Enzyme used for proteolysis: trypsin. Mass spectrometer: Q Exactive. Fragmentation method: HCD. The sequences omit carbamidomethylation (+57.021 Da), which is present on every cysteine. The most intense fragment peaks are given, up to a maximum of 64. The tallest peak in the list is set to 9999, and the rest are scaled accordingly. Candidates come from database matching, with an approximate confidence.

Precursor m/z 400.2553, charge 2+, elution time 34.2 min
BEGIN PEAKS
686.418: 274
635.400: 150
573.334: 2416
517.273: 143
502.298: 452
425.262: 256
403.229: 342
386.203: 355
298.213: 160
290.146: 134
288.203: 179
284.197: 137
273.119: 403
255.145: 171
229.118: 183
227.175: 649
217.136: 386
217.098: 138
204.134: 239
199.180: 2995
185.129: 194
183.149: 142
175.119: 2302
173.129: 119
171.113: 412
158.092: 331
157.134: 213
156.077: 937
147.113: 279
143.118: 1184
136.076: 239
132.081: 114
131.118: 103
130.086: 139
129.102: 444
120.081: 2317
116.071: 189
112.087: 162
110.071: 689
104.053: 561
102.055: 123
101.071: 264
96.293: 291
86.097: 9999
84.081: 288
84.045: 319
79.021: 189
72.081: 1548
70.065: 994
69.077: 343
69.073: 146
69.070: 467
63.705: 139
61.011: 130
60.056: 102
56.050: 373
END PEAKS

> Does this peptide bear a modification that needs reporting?
No, none.

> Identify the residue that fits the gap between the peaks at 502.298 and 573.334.
Peak-to-peak difference 71.036; matches alanine (A), residue mass 71.037.

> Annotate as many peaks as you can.
* 72.081 = immonium V
* 86.097 = immonium L/I
* 112.087 = immonium R-NH3
* 143.118 = internal-AV-CO
* 157.134 = internal-IA-CO
* 158.092 = y1-NH3
* 171.113 = internal-AV
* 175.119 = y1
* 185.129 = internal-IA
* 199.180 = a2
* 227.175 = b2
* 229.118 = internal-ID
* 273.119 = y2-NH3
* 284.197 = internal-IAV
* 290.146 = y2
* 298.213 = b3
* 386.203 = y3-NH3
* 403.229 = y3
* 502.298 = y4
* 573.334 = y5
* 686.418 = y6

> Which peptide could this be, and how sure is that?
IIAVIDR (prob. 99%)

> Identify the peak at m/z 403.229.
What appears at m/z 403.229 is y3, namely the last 3 residues (IDR), charge 1+.

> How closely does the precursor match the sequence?
That is an error of -0.4 ppm, since the calculated m/z is 400.2554.

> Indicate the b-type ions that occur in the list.
b2 and b3.

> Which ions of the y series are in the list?
y1, y2, y3, y4, y5 and y6.